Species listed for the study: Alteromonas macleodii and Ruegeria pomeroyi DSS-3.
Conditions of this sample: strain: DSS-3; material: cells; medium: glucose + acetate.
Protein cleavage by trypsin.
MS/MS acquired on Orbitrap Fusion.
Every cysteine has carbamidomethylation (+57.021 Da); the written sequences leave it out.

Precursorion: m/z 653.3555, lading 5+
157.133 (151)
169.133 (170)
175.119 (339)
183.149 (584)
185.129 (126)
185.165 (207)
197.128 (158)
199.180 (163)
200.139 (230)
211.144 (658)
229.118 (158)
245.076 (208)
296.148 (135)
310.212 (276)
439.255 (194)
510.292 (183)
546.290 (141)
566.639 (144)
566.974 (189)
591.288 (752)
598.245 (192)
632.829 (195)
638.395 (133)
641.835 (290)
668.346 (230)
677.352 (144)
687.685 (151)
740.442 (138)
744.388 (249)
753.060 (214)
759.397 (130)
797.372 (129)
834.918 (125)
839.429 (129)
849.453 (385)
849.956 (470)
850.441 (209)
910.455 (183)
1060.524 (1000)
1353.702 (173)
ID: LGTTALKPGAEGADAIVPLVEAKPIMQPFGDR (confidence 60%)
Fragment assignments:
157.133 (151) "int(AL-CO)"
169.133 (170) "int(VP-CO)"
175.119 (339) "y1"
183.149 (584) "int(PL-CO)"
185.129 (126) "int(AL)"
185.165 (207) "?"
197.128 (158) "int(VP)"
199.180 (163) "?"
200.139 (230) "int(AK)"
211.144 (658) "int(PL)"
229.118 (158) "int(VE)"
245.076 (208) "?"
296.148 (135) "y5^2"
310.212 (276) "int(IVP)"
439.255 (194) "int(PLVE)"
510.292 (183) "int(PLVEA)"
546.290 (141) "?"
566.639 (144) "y15^3"
566.974 (189) "y15^3+i"
591.288 (752) "y5"
598.245 (192) "?"
632.829 (195) "b14-H2O^2"
638.395 (133) "?"
641.835 (290) "b14^2"
668.346 (230) "b15-H2O^2"
677.352 (144) "b15^2"
687.685 (151) "?"
740.442 (138) "?"
744.388 (249) "y13^2"
753.060 (214) "?"
759.397 (130) "?"
797.372 (129) "?"
834.918 (125) "?"
839.429 (129) "?"
849.453 (385) "y15^2"
849.956 (470) "y15^2+i"
850.441 (209) "?"
910.455 (183) "?"
1060.524 (1000) "y9"
1353.702 (173) "b15"